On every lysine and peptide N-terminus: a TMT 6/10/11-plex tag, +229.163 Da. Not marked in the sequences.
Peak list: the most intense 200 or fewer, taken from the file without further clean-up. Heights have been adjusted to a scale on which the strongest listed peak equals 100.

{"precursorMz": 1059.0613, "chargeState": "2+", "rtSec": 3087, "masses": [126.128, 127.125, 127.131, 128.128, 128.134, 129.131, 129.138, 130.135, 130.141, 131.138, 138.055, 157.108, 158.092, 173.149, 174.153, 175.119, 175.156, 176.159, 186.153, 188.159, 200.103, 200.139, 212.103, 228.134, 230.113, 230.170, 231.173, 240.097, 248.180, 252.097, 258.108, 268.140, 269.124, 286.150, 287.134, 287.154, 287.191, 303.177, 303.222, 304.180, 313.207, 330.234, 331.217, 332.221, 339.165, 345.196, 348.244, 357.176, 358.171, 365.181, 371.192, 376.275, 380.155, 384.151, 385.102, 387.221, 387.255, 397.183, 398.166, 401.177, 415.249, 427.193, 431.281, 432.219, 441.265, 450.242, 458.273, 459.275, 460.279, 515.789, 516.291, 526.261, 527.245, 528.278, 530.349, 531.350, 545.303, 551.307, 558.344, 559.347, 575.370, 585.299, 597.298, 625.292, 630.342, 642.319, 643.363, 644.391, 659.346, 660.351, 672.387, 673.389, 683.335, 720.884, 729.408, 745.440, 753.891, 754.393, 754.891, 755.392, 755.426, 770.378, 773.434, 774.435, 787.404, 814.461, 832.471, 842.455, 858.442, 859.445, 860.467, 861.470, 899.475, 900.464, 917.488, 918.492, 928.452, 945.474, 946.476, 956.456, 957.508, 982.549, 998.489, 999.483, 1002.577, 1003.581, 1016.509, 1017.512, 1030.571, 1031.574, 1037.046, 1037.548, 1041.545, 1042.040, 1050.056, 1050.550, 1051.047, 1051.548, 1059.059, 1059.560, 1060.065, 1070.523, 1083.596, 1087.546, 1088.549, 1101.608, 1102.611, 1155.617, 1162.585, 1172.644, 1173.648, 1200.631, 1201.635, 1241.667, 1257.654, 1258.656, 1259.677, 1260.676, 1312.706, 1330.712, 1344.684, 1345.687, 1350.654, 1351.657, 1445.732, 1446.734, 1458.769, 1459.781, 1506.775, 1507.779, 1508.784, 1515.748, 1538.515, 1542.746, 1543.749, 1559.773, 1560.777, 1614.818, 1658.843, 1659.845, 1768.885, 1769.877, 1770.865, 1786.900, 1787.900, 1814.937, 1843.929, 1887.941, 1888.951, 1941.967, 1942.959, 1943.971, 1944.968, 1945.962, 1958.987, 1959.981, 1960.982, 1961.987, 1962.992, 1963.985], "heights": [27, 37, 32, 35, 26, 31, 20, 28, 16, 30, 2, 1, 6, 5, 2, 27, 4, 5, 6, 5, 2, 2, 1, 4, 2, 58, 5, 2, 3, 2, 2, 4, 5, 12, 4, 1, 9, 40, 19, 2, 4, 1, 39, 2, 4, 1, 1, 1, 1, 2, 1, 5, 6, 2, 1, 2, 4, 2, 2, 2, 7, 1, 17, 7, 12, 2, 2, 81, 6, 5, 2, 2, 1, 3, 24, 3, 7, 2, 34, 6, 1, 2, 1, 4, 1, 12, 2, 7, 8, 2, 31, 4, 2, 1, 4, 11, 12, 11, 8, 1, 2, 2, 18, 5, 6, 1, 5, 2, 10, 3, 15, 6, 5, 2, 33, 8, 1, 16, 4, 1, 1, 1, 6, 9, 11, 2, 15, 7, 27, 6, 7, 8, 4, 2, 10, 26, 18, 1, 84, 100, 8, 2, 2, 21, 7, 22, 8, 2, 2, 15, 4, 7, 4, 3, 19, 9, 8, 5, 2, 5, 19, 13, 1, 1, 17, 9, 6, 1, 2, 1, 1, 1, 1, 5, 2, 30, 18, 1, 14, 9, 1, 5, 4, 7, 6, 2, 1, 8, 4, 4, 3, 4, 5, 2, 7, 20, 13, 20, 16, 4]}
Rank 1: TQVNTSGLAASAQNLEQR, confident, 99%
Calculated monoisotopic mass: 2116.1075 Da
Precursor mass error: +0.2 ppm
Explained intensity: 83%
Backbone bonds with an ion: 17 of 17
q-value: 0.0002
Taxon: Drosophila melanogaster
Neutral mass: 2116.108 Da
Residues the ladder does not order: none
Ion assignments:
tag reporter: 126.128
tag reporter: 127.125
tag reporter: 127.131
tag reporter: 128.128
tag reporter: 128.134
tag reporter: 129.131
tag reporter: 129.138
tag reporter: 130.135
tag reporter: 130.141
tag reporter: 131.138
y1-H2O: 157.108
y1-NH3: 158.092
y1: 175.119
int AQ: 200.103
int QV-CO: 200.139
int AAS-H2O: 212.103
int QV: 228.134
int AAS: 230.113
intact tag: 230.170
intact tag isotope: 231.173
int EQ-H2O: 240.097
int EQ: 258.108
int SAQ-H2O: 269.124
y2-NH3: 286.150
int SAQ: 287.134
y2-NH3 isotope: 287.154
y2: 303.177
a1: 303.222
y2 isotope: 304.180
b1: 331.217
b1 isotope: 332.221
int NLE-H2O: 339.165
int NLE: 357.176
int ASAQ: 358.171
int LEQ: 371.192
int SAQN: 401.177
a2: 431.281
y3: 432.219
b2-H2O: 441.265
b2: 459.275
b2 isotope: 460.279
y4-NH3: 528.278
a3: 530.349
a3 isotope: 531.350
y4: 545.303
b3: 558.344
b3 isotope: 559.347
y5-NH3: 642.319
a4: 644.391
y5: 659.346
y5 isotope: 660.351
b4: 672.387
b4 isotope: 673.389
a5: 745.440
b5-H2O: 755.426
y6-NH3: 770.378
b5: 773.434
b5 isotope: 774.435
y6: 787.404
a6: 832.471
b6-H2O: 842.455
y7: 858.442
y7 isotope: 859.445
b6: 860.467
b6 isotope: 861.470
b7-H2O: 899.475
b7-NH3: 900.464
b7: 917.488
b7 isotope: 918.492
y8-NH3: 928.452
y8: 945.474
y8 isotope: 946.476
y9-NH3: 999.483
a8: 1002.577
a8 isotope: 1003.581
y9: 1016.509
y9 isotope: 1017.512
b8: 1030.571
b8 isotope: 1031.574
precursor-H2O++: 1050.056
precursor-NH3++: 1050.550
precursor-NH3++ isotope: 1051.047
precursor-NH3++ 2nd isotope: 1051.548
precursor++: 1059.059
precursor++ isotope: 1059.560
precursor++ 2nd isotope: 1060.065
y10-NH3: 1070.523
b9-H2O: 1083.596
y10: 1087.546
y10 isotope: 1088.549
b9: 1101.608
b9 isotope: 1102.611
b10-NH3: 1155.617
b10: 1172.644
b10 isotope: 1173.648
y11: 1200.631
y11 isotope: 1201.635
b11-H2O: 1241.667
y12: 1257.654
y12 isotope: 1258.656
b11: 1259.677
b11 isotope: 1260.676
b12-H2O: 1312.706
b12: 1330.712
y13: 1344.684
y13 isotope: 1345.687
y14: 1445.732
y14 isotope: 1446.734
b13: 1458.769
b13 isotope: 1459.781
y15-NH3: 1542.746
y15-NH3 isotope: 1543.749
y15: 1559.773
y15 isotope: 1560.777
y16: 1658.843
y16 isotope: 1659.845
y17-H2O: 1768.885
y17-NH3: 1769.877
y17: 1786.900
y17 isotope: 1787.900
b16: 1814.937

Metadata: Sample source (organism): Drosophila melanogaster. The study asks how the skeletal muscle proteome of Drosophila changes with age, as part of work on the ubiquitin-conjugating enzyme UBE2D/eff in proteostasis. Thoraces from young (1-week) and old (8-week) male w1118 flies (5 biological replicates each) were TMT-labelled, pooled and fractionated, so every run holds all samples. Recorded for this sample: run type: fraction series; strain: w1118; material: thorax (skeletal muscle), male; mixed conditions: age 1 week and 8 weeks; fraction: 12. Proteolysis: trypsin. The instrument in this experiment was Orbitrap Fusion; ions were fragmented by HCD.